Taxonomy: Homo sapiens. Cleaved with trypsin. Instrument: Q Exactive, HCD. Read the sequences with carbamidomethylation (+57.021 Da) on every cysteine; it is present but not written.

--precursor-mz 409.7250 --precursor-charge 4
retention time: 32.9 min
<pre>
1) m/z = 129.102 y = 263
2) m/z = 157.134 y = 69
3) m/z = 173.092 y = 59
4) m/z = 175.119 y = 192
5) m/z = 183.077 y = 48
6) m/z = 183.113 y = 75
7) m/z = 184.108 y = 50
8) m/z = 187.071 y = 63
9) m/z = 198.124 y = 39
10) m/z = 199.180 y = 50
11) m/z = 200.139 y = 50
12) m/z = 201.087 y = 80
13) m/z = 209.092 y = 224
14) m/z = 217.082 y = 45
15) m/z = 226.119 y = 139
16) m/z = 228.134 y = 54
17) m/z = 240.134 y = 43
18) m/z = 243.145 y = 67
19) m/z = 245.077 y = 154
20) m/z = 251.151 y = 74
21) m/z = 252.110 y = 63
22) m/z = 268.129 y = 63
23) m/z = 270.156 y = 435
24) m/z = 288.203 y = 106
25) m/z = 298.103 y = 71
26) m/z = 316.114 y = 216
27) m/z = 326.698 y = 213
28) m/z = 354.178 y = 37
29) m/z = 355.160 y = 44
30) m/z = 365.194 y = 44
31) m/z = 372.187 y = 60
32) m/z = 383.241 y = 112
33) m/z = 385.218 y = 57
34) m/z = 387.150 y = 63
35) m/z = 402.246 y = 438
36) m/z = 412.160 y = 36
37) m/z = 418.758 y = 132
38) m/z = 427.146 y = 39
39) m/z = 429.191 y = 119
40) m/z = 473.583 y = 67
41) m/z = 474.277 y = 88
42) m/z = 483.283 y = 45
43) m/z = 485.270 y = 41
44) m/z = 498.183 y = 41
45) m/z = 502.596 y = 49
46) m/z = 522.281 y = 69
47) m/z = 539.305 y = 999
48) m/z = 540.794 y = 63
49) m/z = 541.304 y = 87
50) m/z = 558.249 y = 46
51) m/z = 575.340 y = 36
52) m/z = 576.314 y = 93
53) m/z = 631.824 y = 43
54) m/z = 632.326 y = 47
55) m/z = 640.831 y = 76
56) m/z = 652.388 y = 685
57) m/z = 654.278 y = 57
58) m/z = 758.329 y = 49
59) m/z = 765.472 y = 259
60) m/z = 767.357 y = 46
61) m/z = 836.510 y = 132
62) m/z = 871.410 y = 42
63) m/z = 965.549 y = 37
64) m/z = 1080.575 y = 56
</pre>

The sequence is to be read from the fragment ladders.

The neutral mass calculated from the precursor m/z 409.7250 and charge 4+ is 1634.871 Da.

Starting from water plus a proton (19.018), the y series reads from the C-terminus:
y1 175.119: +156.101 = R
y2 288.203: +113.084 = L/I
y3 402.246: +114.043 = N
y4 539.305: +137.059 = H
y5 652.388: +113.083 = L/I
y6 765.472: +113.084 = L/I
y7 836.510: +71.038 = A
y8 965.549: +129.039 = E
y9 1080.575: +115.026 = D
Subtract the last y ion from the whole peptide (MH+): 555.30 = an open gap

The b ladder begins at 1.007 (a proton) and is read from the N-terminus:
b2 228.134: +227.127 = a gap that may be A + R, or L/I + N, or Q + V (this step gives no order)
b4 485.270: +257.136 = a gap that may be A + W, or E + K, or R + T (this step gives no order)
b ion 871.410: +386.140 = an open gap

Across the two ladders, b 485.270 to the complement of y 1080.575: 71.04 = A

These steps get as far as {227.127}{257.136}ADEALLHNLR, leaving the gaps open. Any L could be I.

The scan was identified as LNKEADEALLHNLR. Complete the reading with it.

227.127 = LN (calculated 227.127)
257.136 = KE (calculated 257.138)
Peptide mass: 1634.874 Da (calculated).

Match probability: 99%
Peak assignments: 175.12: y_1, 288.20: y_2, 402.25: y_3, 539.31: y_4, 270.16: y_4^2, 652.39: y_5, 326.70: y_5^2, 765.47: y_6, 383.24: y_6^2, 836.51: y_7, 418.76: y_7^2, 965.55: y_8, 483.28: y_8^2, 1080.58: y_9, 540.79: y_9^2, 576.31: y_10^2, 640.83: y_11^2, 228.13: b_2, 485.27: b_4, 871.41: b_8, 385.22: y_3-NH3, 522.28: y_4-NH3, 474.28: y_8-H2O^2, 631.82: y_11-H2O^2, 632.33: y_11-NH3^2, 200.14: a_2, 173.09: internal-EA-CO, 183.08: internal-EA-H2O, 187.07: internal-AD, 201.09: internal-EA, 217.08: internal-DE-CO, 243.15: internal-NK, 245.08: internal-DE, 251.15: internal-LH, 252.11: internal-HN, 298.10: internal-EAD-H2O, 316.11: internal-EAD, 354.18: internal-NKE-H2O, 365.19: internal-LHN, 372.19: internal-NKE, 387.15: internal-ADEA